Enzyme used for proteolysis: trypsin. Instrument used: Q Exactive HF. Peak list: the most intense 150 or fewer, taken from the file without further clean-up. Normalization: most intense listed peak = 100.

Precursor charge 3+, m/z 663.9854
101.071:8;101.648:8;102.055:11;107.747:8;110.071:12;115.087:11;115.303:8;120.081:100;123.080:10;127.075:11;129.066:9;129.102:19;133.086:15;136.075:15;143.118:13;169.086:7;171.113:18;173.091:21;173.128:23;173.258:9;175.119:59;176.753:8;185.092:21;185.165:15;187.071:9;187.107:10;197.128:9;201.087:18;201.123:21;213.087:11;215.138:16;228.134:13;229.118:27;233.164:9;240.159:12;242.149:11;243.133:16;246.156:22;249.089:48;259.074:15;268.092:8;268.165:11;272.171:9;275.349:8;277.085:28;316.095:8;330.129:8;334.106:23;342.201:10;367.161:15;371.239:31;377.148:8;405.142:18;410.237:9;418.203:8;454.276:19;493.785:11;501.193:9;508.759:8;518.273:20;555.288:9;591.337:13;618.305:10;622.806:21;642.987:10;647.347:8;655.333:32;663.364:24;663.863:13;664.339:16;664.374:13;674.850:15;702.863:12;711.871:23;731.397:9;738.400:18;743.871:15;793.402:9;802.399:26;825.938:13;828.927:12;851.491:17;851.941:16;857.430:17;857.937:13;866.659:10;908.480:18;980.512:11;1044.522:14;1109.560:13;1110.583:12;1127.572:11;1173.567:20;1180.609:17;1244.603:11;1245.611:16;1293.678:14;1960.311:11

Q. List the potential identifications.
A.
1. M[Oxidation]EGAVELAEEIFHM[Oxidation]PVR [0.99]

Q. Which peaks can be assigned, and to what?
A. 120.081 Imm-F, 175.119 y1, 249.089 a2, 655.333 y5, 371.239 y3, 277.085 b2, 802.399 y6, 711.871 y12-CH4SO 2+, 334.106 b3, 622.806 y10 2+, 518.273 y4, 1173.567 y9, 454.276 y4-CH4SO, 738.400 y6-CH4SO, 405.142 b4, 1180.609 y10-CH4SO, 851.491 y7-CH4SO, 857.430 y15 2+, 1245.611 y10 isotope, 743.871 y12 2+, 259.074 b2-H2O, 1044.522 y8, 591.337 y5-CH4SO, 228.134 internal-GAV, 857.937 y15 2+ isotope, 828.927 y14 2+, 110.071 Imm-H, 1244.603 y10, 102.055 Imm-E, 213.087 b2-CH4SO, 342.201 internal-VEL, 793.402 y13 2+, 316.095 b3-H2O, 377.148 a4, 330.129 internal-AEE

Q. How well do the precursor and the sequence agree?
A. The calculated m/z equals 663.9851; accordingly, the error equals +0.4 ppm.